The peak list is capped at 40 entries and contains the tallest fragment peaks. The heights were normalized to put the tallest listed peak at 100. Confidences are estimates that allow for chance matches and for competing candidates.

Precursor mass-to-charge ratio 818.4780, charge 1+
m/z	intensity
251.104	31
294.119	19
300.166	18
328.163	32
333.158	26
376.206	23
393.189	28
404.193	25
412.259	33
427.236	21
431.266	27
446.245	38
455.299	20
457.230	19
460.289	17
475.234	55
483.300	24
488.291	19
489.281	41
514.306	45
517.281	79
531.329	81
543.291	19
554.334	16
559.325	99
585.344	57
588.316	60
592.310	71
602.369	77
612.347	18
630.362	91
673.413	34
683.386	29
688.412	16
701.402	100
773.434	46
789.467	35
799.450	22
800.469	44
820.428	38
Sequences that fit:
* LLFGGAAAV, 99%
PTMs: none | Molecular formula: C39H63N9O10 | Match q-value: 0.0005 | Protein's organism: Homo sapiens | Residues whose order the peaks leave open: F3-G4
Labelled peaks:
701.40	b8
559.33	b6
630.36	b7
531.33	a6
602.37	a7
592.31	y7
800.47	p-H2O
673.41	a8
683.39	b8-H2O
431.27	b4
333.16	internal FGGA
488.29	b5
612.35	b7-H2O
460.29	a5

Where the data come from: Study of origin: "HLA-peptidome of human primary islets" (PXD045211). organism=Homo sapiens. The sample: material: pancreatic islets; clinical group: non-diabetic donor; treatment: none (untreated); extract: HLA class I-bound peptides (W6/32 immunoprecipitation). The peptides were analyzed without enzymatic digestion. MS used: timsTOF SCP.